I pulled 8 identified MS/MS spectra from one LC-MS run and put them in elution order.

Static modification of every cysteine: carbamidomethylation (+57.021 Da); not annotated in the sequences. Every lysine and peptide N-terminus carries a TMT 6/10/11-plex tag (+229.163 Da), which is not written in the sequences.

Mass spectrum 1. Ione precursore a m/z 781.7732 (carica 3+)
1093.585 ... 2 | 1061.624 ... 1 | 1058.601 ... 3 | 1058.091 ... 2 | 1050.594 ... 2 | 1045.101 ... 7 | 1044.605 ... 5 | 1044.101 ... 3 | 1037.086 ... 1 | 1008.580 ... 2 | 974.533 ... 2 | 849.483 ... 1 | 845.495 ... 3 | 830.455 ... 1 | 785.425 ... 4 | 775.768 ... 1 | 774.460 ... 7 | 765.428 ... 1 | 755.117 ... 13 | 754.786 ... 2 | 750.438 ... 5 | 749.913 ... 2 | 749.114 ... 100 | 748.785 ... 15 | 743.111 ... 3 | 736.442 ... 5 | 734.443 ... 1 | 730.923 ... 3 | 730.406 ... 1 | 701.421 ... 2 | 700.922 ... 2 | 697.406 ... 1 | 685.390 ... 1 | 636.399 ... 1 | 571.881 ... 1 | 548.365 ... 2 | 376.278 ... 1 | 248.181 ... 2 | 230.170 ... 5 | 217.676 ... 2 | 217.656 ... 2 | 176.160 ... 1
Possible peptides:
1. KES(+79.97)KEEAPEATK [98%]
Monoisotopic mass: 2342.2906 Da
Backbone bonds with an ion: 6 of 11
Residues whose order the peaks leave open: K1-S3, K4-E5, P8-E9, A10-T11
Matched peaks:
1093.585 ... 2 (?) | 1061.624 ... 1 (?) | 1058.601 ... 3 (?) | 1058.091 ... 2 (?) | 1050.594 ... 2 (?) | 1045.101 ... 7 (?) | 1044.605 ... 5 (?) | 1044.101 ... 3 (?) | 1037.086 ... 1 (?) | 1008.580 ... 2 (?) | 974.533 ... 2 (y7) | 849.483 ... 1 (b9-H3PO4(2+)) | 845.495 ... 3 (y6) | 830.455 ... 1 (?) | 785.425 ... 4 (b7(2+)) | 775.768 ... 1 (p-H2O(3+)) | 774.460 ... 7 (y5) | 765.428 ... 1 (y10-H3PO4(2+)) | 755.117 ... 13 (?) | 754.786 ... 2 (?) | 750.438 ... 5 (?) | 749.913 ... 2 (b6(2+)) | 749.114 ... 100 (p-H3PO4(3+)) | 748.785 ... 15 (?) | 743.111 ... 3 (?) | 736.442 ... 5 (b7-H3PO4(2+)) | 734.443 ... 1 (?) | 730.923 ... 3 (y9(2+)) | 730.406 ... 1 (?) | 701.421 ... 2 (b6-H3PO4(2+)+i) | 700.922 ... 2 (b6-H3PO4(2+)) | 697.406 ... 1 (?) | 685.390 ... 1 (b5(2+)) | 636.399 ... 1 (b5-H3PO4(2+)) | 571.881 ... 1 (b4-H3PO4(2+)) | 548.365 ... 2 (y3) | 376.278 ... 1 (y1) | 248.181 ... 2 (?) | 230.170 ... 5 (tag ion) | 217.676 ... 2 (?) | 217.656 ... 2 (?) | 176.160 ... 1 (?)

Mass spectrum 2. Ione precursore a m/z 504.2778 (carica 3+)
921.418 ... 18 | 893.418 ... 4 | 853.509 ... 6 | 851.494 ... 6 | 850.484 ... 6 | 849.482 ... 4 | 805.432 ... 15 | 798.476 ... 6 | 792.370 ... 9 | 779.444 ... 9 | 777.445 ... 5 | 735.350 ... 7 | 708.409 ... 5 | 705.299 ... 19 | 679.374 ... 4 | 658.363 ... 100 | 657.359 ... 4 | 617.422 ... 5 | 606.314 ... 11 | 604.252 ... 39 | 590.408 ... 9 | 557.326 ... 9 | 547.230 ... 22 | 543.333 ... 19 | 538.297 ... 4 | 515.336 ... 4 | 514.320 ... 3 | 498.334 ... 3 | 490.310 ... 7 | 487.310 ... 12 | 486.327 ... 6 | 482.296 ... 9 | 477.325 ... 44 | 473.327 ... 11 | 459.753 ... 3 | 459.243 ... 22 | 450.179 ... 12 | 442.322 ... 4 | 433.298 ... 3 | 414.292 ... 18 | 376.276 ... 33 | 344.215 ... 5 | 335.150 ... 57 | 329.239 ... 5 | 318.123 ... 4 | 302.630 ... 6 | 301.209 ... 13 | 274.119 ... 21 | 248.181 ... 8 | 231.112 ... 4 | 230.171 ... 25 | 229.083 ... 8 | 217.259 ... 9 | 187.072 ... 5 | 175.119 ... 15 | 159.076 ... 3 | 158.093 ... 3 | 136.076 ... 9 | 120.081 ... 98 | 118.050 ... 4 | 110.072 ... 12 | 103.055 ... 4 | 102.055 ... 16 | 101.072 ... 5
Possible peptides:
1. NN(+0.98)FEGEITK [95%]
Monoisotopic mass: 1509.8081 Da
Backbone bonds with an ion: 8 of 8
Residues whose order the peaks leave open: none
Matched peaks:
921.418 ... 18 (b6) | 893.418 ... 4 (a6) | 853.509 ... 6 (?) | 851.494 ... 6 (?) | 850.484 ... 6 (?) | 849.482 ... 4 (?) | 805.432 ... 15 (?) | 798.476 ... 6 (?) | 792.370 ... 9 (b5) | 779.444 ... 9 (?) | 777.445 ... 5 (?) | 735.350 ... 7 (b4) | 708.409 ... 5 (?) | 705.299 ... 19 (?) | 679.374 ... 4 (?) | 658.363 ... 100 (?) | 657.359 ... 4 (?) | 617.422 ... 5 (?) | 606.314 ... 11 (b3) | 604.252 ... 39 (?) | 590.408 ... 9 (y3) | 557.326 ... 9 (?) | 547.230 ... 22 (?) | 543.333 ... 19 (?) | 538.297 ... 4 (?) | 515.336 ... 4 (?) | 514.320 ... 3 (?) | 498.334 ... 3 (?) | 490.310 ... 7 (?) | 487.310 ... 12 (?) | 486.327 ... 6 (?) | 482.296 ... 9 (?) | 477.325 ... 44 (y2) | 473.327 ... 11 (?) | 459.753 ... 3 (?) | 459.243 ... 22 (b2) | 450.179 ... 12 (?) | 442.322 ... 4 (?) | 433.298 ... 3 (?) | 414.292 ... 18 (?) | 376.276 ... 33 (y1) | 344.215 ... 5 (b1) | 335.150 ... 57 (?) | 329.239 ... 5 (?) | 318.123 ... 4 (?) | 302.630 ... 6 (?) | 301.209 ... 13 (?) | 274.119 ... 21 (?) | 248.181 ... 8 (?) | 231.112 ... 4 (?) | 230.171 ... 25 (tag ion) | 229.083 ... 8 (?) | 217.259 ... 9 (?) | 187.072 ... 5 (?) | 175.119 ... 15 (?) | 159.076 ... 3 (?) | 158.093 ... 3 (?) | 136.076 ... 9 (?) | 120.081 ... 98 (immonium F) | 118.050 ... 4 (?) | 110.072 ... 12 (?) | 103.055 ... 4 (?) | 102.055 ... 16 (immonium E) | 101.072 ... 5 (?)

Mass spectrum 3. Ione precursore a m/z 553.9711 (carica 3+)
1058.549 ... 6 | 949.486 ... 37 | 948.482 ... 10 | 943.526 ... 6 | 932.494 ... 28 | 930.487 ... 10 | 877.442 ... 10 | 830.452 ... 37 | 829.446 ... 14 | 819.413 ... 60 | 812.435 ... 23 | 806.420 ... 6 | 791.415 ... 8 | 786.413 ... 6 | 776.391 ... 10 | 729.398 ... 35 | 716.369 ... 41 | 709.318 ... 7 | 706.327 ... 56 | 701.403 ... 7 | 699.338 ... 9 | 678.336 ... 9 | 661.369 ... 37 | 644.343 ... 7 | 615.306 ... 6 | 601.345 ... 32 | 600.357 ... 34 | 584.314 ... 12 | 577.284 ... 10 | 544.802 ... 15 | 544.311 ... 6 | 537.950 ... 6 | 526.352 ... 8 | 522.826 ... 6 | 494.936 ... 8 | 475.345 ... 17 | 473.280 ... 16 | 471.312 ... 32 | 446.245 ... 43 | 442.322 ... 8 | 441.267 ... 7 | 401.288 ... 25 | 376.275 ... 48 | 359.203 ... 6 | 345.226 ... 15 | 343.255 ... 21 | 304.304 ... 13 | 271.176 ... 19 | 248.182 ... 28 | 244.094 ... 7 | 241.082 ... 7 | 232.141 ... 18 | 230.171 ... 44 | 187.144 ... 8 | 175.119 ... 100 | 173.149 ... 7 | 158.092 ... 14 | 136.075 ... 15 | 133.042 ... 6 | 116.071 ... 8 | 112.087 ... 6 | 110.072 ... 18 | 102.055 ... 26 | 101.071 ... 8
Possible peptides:
1. LQEETLDQQLGR selected as M+1 [99%]
Monoisotopic mass: 1657.8838 Da
Backbone bonds with an ion: 11 of 11
Residues whose order the peaks leave open: none
Matched peaks:
1058.549 ... 6 (b7) | 949.486 ... 37 (?) | 948.482 ... 10 (?) | 943.526 ... 6 (b6) | 932.494 ... 28 (?) | 930.487 ... 10 (y8) | 877.442 ... 10 (?) | 830.452 ... 37 (b5) | 829.446 ... 14 (y7) | 819.413 ... 60 (?) | 812.435 ... 23 (b5-H2O) | 806.420 ... 6 (?) | 791.415 ... 8 (?) | 786.413 ... 6 (?) | 776.391 ... 10 (?) | 729.398 ... 35 (b4) | 716.369 ... 41 (y6) | 709.318 ... 7 (?) | 706.327 ... 56 (?) | 701.403 ... 7 (a4) | 699.338 ... 9 (y6-NH3) | 678.336 ... 9 (?) | 661.369 ... 37 (?) | 644.343 ... 7 (?) | 615.306 ... 6 (?) | 601.345 ... 32 (y5) | 600.357 ... 34 (b3) | 584.314 ... 12 (y5-NH3) | 577.284 ... 10 (?) | 544.802 ... 15 (?) | 544.311 ... 6 (?) | 537.950 ... 6 (?) | 526.352 ... 8 (?) | 522.826 ... 6 (?) | 494.936 ... 8 (?) | 475.345 ... 17 (?) | 473.280 ... 16 (y4) | 471.312 ... 32 (b2) | 446.245 ... 43 (?) | 442.322 ... 8 (?) | 441.267 ... 7 (?) | 401.288 ... 25 (?) | 376.275 ... 48 (?) | 359.203 ... 6 (?) | 345.226 ... 15 (y3) | 343.255 ... 21 (b1) | 304.304 ... 13 (?) | 271.176 ... 19 (?) | 248.182 ... 28 (?) | 244.094 ... 7 (?) | 241.082 ... 7 (?) | 232.141 ... 18 (y2) | 230.171 ... 44 (tag ion) | 187.144 ... 8 (?) | 175.119 ... 100 (y1) | 173.149 ... 7 (?) | 158.092 ... 14 (y1-NH3) | 136.075 ... 15 (?) | 133.042 ... 6 (?) | 116.071 ... 8 (?) | 112.087 ... 6 (immonium R-NH3) | 110.072 ... 18 (?) | 102.055 ... 26 (immonium E) | 101.071 ... 8 (immonium Q)

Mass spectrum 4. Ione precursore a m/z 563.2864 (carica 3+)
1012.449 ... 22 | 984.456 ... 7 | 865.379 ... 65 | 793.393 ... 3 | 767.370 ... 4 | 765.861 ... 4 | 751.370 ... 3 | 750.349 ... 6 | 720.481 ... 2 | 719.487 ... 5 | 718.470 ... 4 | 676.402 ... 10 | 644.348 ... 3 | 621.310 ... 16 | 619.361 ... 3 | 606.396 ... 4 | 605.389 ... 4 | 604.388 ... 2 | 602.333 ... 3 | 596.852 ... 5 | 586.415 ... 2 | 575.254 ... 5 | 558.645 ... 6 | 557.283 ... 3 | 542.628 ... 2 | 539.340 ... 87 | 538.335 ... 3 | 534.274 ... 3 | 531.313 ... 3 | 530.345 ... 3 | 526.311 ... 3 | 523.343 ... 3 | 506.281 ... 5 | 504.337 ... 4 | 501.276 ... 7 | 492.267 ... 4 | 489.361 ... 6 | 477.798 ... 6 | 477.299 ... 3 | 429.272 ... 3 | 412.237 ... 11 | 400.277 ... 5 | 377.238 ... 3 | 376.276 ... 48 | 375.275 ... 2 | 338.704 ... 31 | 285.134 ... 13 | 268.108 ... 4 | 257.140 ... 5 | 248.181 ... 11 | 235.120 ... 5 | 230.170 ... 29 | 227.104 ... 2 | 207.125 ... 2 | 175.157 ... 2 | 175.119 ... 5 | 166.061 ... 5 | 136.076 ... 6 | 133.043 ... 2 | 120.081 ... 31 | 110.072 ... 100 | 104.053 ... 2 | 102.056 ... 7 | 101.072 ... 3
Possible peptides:
1. FEDEN(+0.98)FHYK [99%]
Monoisotopic mass: 1686.8295 Da
Backbone bonds with an ion: 8 of 8
Residues whose order the peaks leave open: none
Matched peaks:
1012.449 ... 22 (b6) | 984.456 ... 7 (a6) | 865.379 ... 65 (b5) | 793.393 ... 3 (?) | 767.370 ... 4 (?) | 765.861 ... 4 (?) | 751.370 ... 3 (?) | 750.349 ... 6 (b4) | 720.481 ... 2 (?) | 719.487 ... 5 (?) | 718.470 ... 4 (?) | 676.402 ... 10 (y3) | 644.348 ... 3 (?) | 621.310 ... 16 (b3) | 619.361 ... 3 (?) | 606.396 ... 4 (?) | 605.389 ... 4 (?) | 604.388 ... 2 (?) | 602.333 ... 3 (?) | 596.852 ... 5 (?) | 586.415 ... 2 (?) | 575.254 ... 5 (b7(2+)) | 558.645 ... 6 (?) | 557.283 ... 3 (p-H2O(3+)) | 542.628 ... 2 (?) | 539.340 ... 87 (y2) | 538.335 ... 3 (?) | 534.274 ... 3 (y6(2+)) | 531.313 ... 3 (?) | 530.345 ... 3 (?) | 526.311 ... 3 (?) | 523.343 ... 3 (?) | 506.281 ... 5 (b2) | 504.337 ... 4 (?) | 501.276 ... 7 (?) | 492.267 ... 4 (?) | 489.361 ... 6 (?) | 477.798 ... 6 (?) | 477.299 ... 3 (?) | 429.272 ... 3 (?) | 412.237 ... 11 (y4(2+)) | 400.277 ... 5 (?) | 377.238 ... 3 (b1) | 376.276 ... 48 (y1) | 375.275 ... 2 (?) | 338.704 ... 31 (y3(2+)) | 285.134 ... 13 (FH internal) | 268.108 ... 4 (?) | 257.140 ... 5 (FH-CO internal) | 248.181 ... 11 (?) | 235.120 ... 5 (?) | 230.170 ... 29 (tag ion) | 227.104 ... 2 (?) | 207.125 ... 2 (?) | 175.157 ... 2 (?) | 175.119 ... 5 (?) | 166.061 ... 5 (?) | 136.076 ... 6 (immonium Y) | 133.043 ... 2 (?) | 120.081 ... 31 (immonium F) | 110.072 ... 100 (immonium H) | 104.053 ... 2 (?) | 102.056 ... 7 (immonium E) | 101.072 ... 3 (?)

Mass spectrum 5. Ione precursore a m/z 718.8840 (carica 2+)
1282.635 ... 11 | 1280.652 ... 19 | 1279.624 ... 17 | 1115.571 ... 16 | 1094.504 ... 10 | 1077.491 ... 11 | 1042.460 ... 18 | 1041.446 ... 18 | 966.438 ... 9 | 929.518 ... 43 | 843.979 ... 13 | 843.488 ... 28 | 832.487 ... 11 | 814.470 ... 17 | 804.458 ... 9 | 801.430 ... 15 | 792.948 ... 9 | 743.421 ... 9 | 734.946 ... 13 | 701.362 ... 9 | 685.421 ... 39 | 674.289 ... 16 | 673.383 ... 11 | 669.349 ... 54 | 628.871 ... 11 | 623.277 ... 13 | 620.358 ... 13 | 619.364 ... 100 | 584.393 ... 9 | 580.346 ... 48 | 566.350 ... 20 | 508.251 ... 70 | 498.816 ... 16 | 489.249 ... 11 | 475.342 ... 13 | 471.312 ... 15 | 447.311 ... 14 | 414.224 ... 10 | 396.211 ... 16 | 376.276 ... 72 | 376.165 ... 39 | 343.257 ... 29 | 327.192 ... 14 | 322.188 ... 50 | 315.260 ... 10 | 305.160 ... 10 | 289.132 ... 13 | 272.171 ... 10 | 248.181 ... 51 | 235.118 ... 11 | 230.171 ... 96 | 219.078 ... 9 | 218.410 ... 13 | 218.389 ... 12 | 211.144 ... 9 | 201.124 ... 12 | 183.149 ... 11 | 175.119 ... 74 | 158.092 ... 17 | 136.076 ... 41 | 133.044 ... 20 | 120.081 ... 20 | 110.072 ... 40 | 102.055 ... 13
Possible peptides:
1. LQITEN(+0.98)GEFR [99%]
Monoisotopic mass: 1435.7510 Da
Backbone bonds with an ion: 7 of 9
Residues whose order the peaks leave open: T4-E5, G7-E8
Matched peaks:
1282.635 ... 11 (?) | 1280.652 ... 19 (?) | 1279.624 ... 17 (?) | 1115.571 ... 16 (b8) | 1094.504 ... 10 (y9) | 1077.491 ... 11 (y9-NH3) | 1042.460 ... 18 (?) | 1041.446 ... 18 (?) | 966.438 ... 9 (y8) | 929.518 ... 43 (b6) | 843.979 ... 13 (?) | 843.488 ... 28 (?) | 832.487 ... 11 (?) | 814.470 ... 17 (?) | 804.458 ... 9 (?) | 801.430 ... 15 (?) | 792.948 ... 9 (?) | 743.421 ... 9 (?) | 734.946 ... 13 (?) | 701.362 ... 9 (?) | 685.421 ... 39 (?) | 674.289 ... 16 (?) | 673.383 ... 11 (?) | 669.349 ... 54 (?) | 628.871 ... 11 (?) | 623.277 ... 13 (y5) | 620.358 ... 13 (?) | 619.364 ... 100 (?) | 584.393 ... 9 (b3) | 580.346 ... 48 (?) | 566.350 ... 20 (?) | 508.251 ... 70 (y4) | 498.816 ... 16 (?) | 489.249 ... 11 (?) | 475.342 ... 13 (?) | 471.312 ... 15 (b2) | 447.311 ... 14 (?) | 414.224 ... 10 (?) | 396.211 ... 16 (?) | 376.276 ... 72 (?) | 376.165 ... 39 (?) | 343.257 ... 29 (b1) | 327.192 ... 14 (?) | 322.188 ... 50 (y2) | 315.260 ... 10 (a1) | 305.160 ... 10 (y2-NH3) | 289.132 ... 13 (?) | 272.171 ... 10 (?) | 248.181 ... 51 (?) | 235.118 ... 11 (?) | 230.171 ... 96 (tag ion) | 219.078 ... 9 (?) | 218.410 ... 13 (?) | 218.389 ... 12 (?) | 211.144 ... 9 (?) | 201.124 ... 12 (?) | 183.149 ... 11 (?) | 175.119 ... 74 (y1) | 158.092 ... 17 (y1-NH3) | 136.076 ... 41 (?) | 133.044 ... 20 (?) | 120.081 ... 20 (immonium F) | 110.072 ... 40 (?) | 102.055 ... 13 (immonium E)

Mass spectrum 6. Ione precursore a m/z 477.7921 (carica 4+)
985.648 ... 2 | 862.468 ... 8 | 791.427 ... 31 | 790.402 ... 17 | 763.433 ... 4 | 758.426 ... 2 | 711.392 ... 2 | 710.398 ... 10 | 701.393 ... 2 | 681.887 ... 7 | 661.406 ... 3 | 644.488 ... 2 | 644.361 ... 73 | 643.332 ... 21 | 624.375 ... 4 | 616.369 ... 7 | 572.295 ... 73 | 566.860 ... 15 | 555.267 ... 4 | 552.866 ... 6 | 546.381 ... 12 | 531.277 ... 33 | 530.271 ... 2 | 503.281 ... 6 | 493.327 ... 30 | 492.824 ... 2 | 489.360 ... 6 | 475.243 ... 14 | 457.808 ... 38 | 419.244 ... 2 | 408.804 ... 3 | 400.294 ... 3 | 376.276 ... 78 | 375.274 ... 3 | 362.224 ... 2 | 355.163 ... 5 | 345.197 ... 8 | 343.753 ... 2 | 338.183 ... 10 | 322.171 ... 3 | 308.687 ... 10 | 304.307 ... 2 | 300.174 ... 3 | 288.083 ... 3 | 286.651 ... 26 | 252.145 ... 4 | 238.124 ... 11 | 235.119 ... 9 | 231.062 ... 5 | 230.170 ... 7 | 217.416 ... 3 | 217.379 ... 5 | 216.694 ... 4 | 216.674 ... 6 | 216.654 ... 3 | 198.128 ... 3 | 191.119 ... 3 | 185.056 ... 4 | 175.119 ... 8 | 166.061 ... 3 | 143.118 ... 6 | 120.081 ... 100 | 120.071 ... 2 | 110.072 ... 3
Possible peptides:
1. KVIN(+0.98)AFDDGLK [99%]
Monoisotopic mass: 1907.1336 Da
Backbone bonds with an ion: 9 of 10
Residues whose order the peaks leave open: K1-V2
Matched peaks:
985.648 ... 2 (b5) | 862.468 ... 8 (?) | 791.427 ... 31 (?) | 790.402 ... 17 (?) | 763.433 ... 4 (?) | 758.426 ... 2 (y5-H2O) | 711.392 ... 2 (?) | 710.398 ... 10 (b9(2+)) | 701.393 ... 2 (b9-H2O(2+)) | 681.887 ... 7 (b8(2+)) | 661.406 ... 3 (y4) | 644.488 ... 2 (?) | 644.361 ... 73 (?) | 643.332 ... 21 (?) | 624.375 ... 4 (b7(2+)) | 616.369 ... 7 (?) | 572.295 ... 73 (?) | 566.860 ... 15 (b6(2+)) | 555.267 ... 4 (?) | 552.866 ... 6 (?) | 546.381 ... 12 (y3) | 531.277 ... 33 (?) | 530.271 ... 2 (?) | 503.281 ... 6 (?) | 493.327 ... 30 (b5(2+)) | 492.824 ... 2 (?) | 489.360 ... 6 (y2) | 475.243 ... 14 (?) | 457.808 ... 38 (b4(2+)) | 419.244 ... 2 (?) | 408.804 ... 3 (?) | 400.294 ... 3 (b3(2+)) | 376.276 ... 78 (y1) | 375.274 ... 3 (?) | 362.224 ... 2 (?) | 355.163 ... 5 (?) | 345.197 ... 8 (?) | 343.753 ... 2 (b2(2+)) | 338.183 ... 10 (?) | 322.171 ... 3 (?) | 308.687 ... 10 (?) | 304.307 ... 2 (?) | 300.174 ... 3 (?) | 288.083 ... 3 (DDG internal) | 286.651 ... 26 (?) | 252.145 ... 4 (?) | 238.124 ... 11 (?) | 235.119 ... 9 (?) | 231.062 ... 5 (?) | 230.170 ... 7 (tag ion) | 217.416 ... 3 (?) | 217.379 ... 5 (?) | 216.694 ... 4 (?) | 216.674 ... 6 (?) | 216.654 ... 3 (?) | 198.128 ... 3 (?) | 191.119 ... 3 (?) | 185.056 ... 4 (?) | 175.119 ... 8 (?) | 166.061 ... 3 (?) | 143.118 ... 6 (?) | 120.081 ... 100 (immonium F) | 120.071 ... 2 (?) | 110.072 ... 3 (?)

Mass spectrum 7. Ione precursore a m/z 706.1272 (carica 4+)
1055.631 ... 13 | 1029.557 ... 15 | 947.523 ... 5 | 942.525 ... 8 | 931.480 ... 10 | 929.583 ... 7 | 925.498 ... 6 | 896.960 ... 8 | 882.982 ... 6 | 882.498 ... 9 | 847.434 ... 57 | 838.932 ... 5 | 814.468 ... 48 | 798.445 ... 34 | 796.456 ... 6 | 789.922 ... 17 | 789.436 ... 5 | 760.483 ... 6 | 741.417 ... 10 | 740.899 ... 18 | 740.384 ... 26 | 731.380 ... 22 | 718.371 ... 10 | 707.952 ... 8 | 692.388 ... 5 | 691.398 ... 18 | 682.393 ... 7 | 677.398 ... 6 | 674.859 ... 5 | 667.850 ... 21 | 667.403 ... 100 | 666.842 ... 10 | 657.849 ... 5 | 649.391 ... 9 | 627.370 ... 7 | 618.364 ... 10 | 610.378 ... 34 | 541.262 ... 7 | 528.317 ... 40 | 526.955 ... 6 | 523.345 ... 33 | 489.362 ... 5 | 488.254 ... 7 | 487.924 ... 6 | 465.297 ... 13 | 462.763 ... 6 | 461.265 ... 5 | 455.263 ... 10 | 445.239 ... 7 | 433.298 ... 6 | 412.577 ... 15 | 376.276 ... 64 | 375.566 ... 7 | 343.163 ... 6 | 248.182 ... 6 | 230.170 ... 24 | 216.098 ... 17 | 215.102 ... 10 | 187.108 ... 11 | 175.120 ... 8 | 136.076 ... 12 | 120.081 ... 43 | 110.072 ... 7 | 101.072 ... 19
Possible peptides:
1. KLGGDGS(+79.97)PTQVDVSQFGSFK [99%]
Monoisotopic mass: 2820.4668 Da
Backbone bonds with an ion: 11 of 19
Residues whose order the peaks leave open: K1-D5, G6-Q10
Matched peaks:
1055.631 ... 13 (b7-H3PO4) | 1029.557 ... 15 (y7) | 947.523 ... 5 (?) | 942.525 ... 8 (y6) | 931.480 ... 10 (b14-H2O(2+)) | 929.583 ... 7 (b5) | 925.498 ... 6 (y6-NH3) | 896.960 ... 8 (b13(2+)) | 882.982 ... 6 (?) | 882.498 ... 9 (?) | 847.434 ... 57 (b12(2+)) | 838.932 ... 5 (?) | 814.468 ... 48 (y5) | 798.445 ... 34 (b12-H3PO4(2+)) | 796.456 ... 6 (y5-H2O) | 789.922 ... 17 (b11(2+)) | 789.436 ... 5 (?) | 760.483 ... 6 (?) | 741.417 ... 10 (?) | 740.899 ... 18 (?) | 740.384 ... 26 (b10(2+)) | 731.380 ... 22 (b10-H2O(2+)) | 718.371 ... 10 (?) | 707.952 ... 8 (?) | 692.388 ... 5 (?) | 691.398 ... 18 (b10-H3PO4(2+)) | 682.393 ... 7 (?) | 677.398 ... 6 (?) | 674.859 ... 5 (?) | 667.850 ... 21 (b9-NH3(2+)) | 667.403 ... 100 (y4) | 666.842 ... 10 (?) | 657.849 ... 5 (?) | 649.391 ... 9 (y4-H2O) | 627.370 ... 7 (b9-H3PO4(2+)) | 618.364 ... 10 (?) | 610.378 ... 34 (y3) | 541.262 ... 7 (PTQVD internal) | 528.317 ... 40 (b7-H3PO4(2+)) | 526.955 ... 6 (?) | 523.345 ... 33 (y2) | 489.362 ... 5 (?) | 488.254 ... 7 (?) | 487.924 ... 6 (?) | 465.297 ... 13 (b5(2+)) | 462.763 ... 6 (y6-H2O(2+)) | 461.265 ... 5 (?) | 455.263 ... 10 (?) | 445.239 ... 7 (?) | 433.298 ... 6 (?) | 412.577 ... 15 (?) | 376.276 ... 64 (y1) | 375.566 ... 7 (?) | 343.163 ... 6 (QVD internal) | 248.182 ... 6 (?) | 230.170 ... 24 (tag ion) | 216.098 ... 17 (SQ internal) | 215.102 ... 10 (VD internal) | 187.108 ... 11 (VS internal) | 175.120 ... 8 (?) | 136.076 ... 12 (?) | 120.081 ... 43 (immonium F) | 110.072 ... 7 (?) | 101.072 ... 19 (immonium Q)

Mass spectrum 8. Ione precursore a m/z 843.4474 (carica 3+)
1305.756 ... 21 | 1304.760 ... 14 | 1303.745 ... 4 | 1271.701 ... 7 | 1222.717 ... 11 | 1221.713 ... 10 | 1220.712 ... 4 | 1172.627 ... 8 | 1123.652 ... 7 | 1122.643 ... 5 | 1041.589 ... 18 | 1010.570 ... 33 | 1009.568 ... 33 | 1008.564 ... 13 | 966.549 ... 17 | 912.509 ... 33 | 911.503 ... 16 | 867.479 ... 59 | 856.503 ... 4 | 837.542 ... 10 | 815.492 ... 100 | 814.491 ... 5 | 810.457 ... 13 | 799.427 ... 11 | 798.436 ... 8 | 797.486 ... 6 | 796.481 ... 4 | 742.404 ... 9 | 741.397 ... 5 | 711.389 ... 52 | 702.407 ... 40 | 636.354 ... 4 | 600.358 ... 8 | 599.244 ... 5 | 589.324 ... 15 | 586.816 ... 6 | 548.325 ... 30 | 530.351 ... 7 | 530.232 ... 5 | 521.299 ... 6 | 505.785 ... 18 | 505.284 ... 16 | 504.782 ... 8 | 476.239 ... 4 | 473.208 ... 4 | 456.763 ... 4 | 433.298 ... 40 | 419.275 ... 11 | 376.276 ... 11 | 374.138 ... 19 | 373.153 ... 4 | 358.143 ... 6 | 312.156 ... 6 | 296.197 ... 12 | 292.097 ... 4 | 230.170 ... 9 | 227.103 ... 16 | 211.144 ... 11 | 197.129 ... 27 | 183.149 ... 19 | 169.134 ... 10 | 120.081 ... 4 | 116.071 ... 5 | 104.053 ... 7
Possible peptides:
1. DMIILPEMVGSM(+15.99)VGVYN(+0.98)GK [99%]
Monoisotopic mass: 2527.3142 Da
Backbone bonds with an ion: 14 of 18
Residues whose order the peaks leave open: D1-M2, P6-E7, G10-M12
Matched peaks:
1305.756 ... 21 (?) | 1304.760 ... 14 (?) | 1303.745 ... 4 (?) | 1271.701 ... 7 (b9) | 1222.717 ... 11 (?) | 1221.713 ... 10 (?) | 1220.712 ... 4 (?) | 1172.627 ... 8 (b8) | 1123.652 ... 7 (?) | 1122.643 ... 5 (?) | 1041.589 ... 18 (b7) | 1010.570 ... 33 (?) | 1009.568 ... 33 (?) | 1008.564 ... 13 (?) | 966.549 ... 17 (y7) | 912.509 ... 33 (?) | 911.503 ... 16 (?) | 867.479 ... 59 (y6) | 856.503 ... 4 (?) | 837.542 ... 10 (?) | 815.492 ... 100 (b5) | 814.491 ... 5 (?) | 810.457 ... 13 (y5) | 799.427 ... 11 (?) | 798.436 ... 8 (?) | 797.486 ... 6 (b5-H2O) | 796.481 ... 4 (?) | 742.404 ... 9 (?) | 741.397 ... 5 (?) | 711.389 ... 52 (y4) | 702.407 ... 40 (b4) | 636.354 ... 4 (?) | 600.358 ... 8 (?) | 599.244 ... 5 (?) | 589.324 ... 15 (b3) | 586.816 ... 6 (?) | 548.325 ... 30 (y3) | 530.351 ... 7 (?) | 530.232 ... 5 (?) | 521.299 ... 6 (?) | 505.785 ... 18 (?) | 505.284 ... 16 (?) | 504.782 ... 8 (?) | 476.239 ... 4 (b2) | 473.208 ... 4 (?) | 456.763 ... 4 (?) | 433.298 ... 40 (y2) | 419.275 ... 11 (?) | 376.276 ... 11 (y1) | 374.138 ... 19 (?) | 373.153 ... 4 (?) | 358.143 ... 6 (PEM internal) | 312.156 ... 6 (?) | 296.197 ... 12 (?) | 292.097 ... 4 (GSM(+15.99) internal) | 230.170 ... 9 (tag ion) | 227.103 ... 16 (PE internal) | 211.144 ... 11 (LP internal) | 197.129 ... 27 (?) | 183.149 ... 19 (LP-CO internal) | 169.134 ... 10 (?) | 120.081 ... 4 (?) | 116.071 ... 5 (?) | 104.053 ... 7 (immonium M)

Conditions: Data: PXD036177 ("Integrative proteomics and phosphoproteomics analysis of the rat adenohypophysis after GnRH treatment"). Sample from Rattus norvegicus. Sample details: material: adenohypophysis; multiplexed conditions: negative control and GnRH (gonadorelin) treated. Protease: trypsin. The peptide ions were fragmented by HCD; the mass spectrometer was Q Exactive HF.